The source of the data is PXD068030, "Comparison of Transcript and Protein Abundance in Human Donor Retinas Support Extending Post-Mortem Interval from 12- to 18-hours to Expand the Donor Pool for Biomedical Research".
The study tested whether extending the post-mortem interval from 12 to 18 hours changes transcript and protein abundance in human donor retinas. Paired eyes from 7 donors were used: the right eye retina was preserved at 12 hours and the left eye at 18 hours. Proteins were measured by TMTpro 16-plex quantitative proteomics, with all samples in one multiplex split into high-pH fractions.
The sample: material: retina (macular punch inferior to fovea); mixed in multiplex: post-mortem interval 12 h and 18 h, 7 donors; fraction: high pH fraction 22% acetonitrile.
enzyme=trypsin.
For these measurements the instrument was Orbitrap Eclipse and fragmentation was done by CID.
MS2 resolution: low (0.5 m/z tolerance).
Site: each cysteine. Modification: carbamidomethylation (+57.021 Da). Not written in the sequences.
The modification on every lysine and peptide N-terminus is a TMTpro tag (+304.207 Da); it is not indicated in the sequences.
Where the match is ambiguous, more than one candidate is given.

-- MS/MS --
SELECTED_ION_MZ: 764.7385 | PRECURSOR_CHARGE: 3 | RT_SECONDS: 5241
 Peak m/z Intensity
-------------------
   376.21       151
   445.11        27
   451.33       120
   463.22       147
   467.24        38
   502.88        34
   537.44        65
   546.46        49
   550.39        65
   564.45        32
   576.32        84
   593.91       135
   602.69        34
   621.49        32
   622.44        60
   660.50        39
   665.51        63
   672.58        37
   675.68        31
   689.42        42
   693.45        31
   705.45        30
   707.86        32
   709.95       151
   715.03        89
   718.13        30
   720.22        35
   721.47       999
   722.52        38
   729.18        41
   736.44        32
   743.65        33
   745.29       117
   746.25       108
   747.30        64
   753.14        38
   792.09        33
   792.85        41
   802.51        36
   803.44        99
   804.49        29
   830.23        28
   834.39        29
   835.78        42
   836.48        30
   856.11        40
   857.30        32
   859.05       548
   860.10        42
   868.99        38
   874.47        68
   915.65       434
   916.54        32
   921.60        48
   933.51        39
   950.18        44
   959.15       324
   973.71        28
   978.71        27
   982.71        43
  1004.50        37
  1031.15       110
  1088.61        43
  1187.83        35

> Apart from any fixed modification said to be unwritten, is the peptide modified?
Negative.

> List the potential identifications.
EEAAEVASLDVANIISGSGR, 99%

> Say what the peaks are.
- y4, 376.21
- y5, 463.22
- y6, 576.32
- y7, 689.42
- b4, 705.45
- b11++, 709.95
- b12++, 745.29
- b13++, 802.51
- y8, 803.44
- y8 isotope, 804.49
- b5, 834.39
- b14++, 859.05
- y9, 874.47
- b15++, 915.65
- b6, 933.51
- b16++, 959.15
- b7, 1004.50
- b18++, 1031.15
- y11, 1088.61

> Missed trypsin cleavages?
There are none.